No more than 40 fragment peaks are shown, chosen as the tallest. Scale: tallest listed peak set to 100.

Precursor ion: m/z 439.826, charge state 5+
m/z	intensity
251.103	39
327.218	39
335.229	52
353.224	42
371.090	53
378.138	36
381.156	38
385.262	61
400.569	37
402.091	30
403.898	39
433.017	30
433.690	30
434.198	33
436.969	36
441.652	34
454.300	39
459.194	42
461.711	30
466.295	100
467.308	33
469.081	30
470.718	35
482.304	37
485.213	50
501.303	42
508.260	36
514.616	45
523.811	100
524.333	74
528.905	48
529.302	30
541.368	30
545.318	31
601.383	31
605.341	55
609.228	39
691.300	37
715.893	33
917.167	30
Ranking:
* EEHKNQGYYDYVKPRLR | 0.90
PTMs: none | Molecular formula: C98H147N29O29 | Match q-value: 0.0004 | From protein: 2-oxoglutarate dehydrogenase complex component E1 (Ogdh, Q60597) | Position in protein: 958-974 | Species: Mus musculus
Peak identities:
251.103	39	n/a
327.218	39	n/a
335.229	52	y5²⁺
353.224	42	n/a
371.090	53	n/a
378.138	36	b3-H2O
381.156	38	n/a
385.262	61	n/a
400.569	37	n/a
402.091	30	n/a
403.898	39	y9³⁺
433.017	30	n/a
433.690	30	n/a
434.198	33	n/a
436.969	36	n/a
441.652	34	n/a
454.300	39	n/a
459.194	42	n/a
461.711	30	n/a
466.295	100	y7²⁺
467.308	33	n/a
469.081	30	n/a
470.718	35	n/a
482.304	37	n/a
485.213	50	b8-NH3²⁺
501.303	42	n/a
508.260	36	int. HKNQ
514.616	45	n/a
523.811	100	y8²⁺
524.333	74	y4-NH3
528.905	48	n/a
529.302	30	n/a
541.368	30	n/a
545.318	31	n/a
601.383	31	n/a
605.341	55	y9²⁺
609.228	39	n/a
691.300	37	n/a
715.893	33	n/a
917.167	30	n/a

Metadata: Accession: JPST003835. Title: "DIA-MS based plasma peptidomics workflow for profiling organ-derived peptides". Organism(s): Mus musculus. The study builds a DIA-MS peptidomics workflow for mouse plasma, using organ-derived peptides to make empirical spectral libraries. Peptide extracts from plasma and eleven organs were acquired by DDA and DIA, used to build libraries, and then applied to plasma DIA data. Sample conditions: material: kidney; extract: endogenous peptide extract. No digest: the peptides were measured without adding a protease. Spectrometer: timsTOF HT.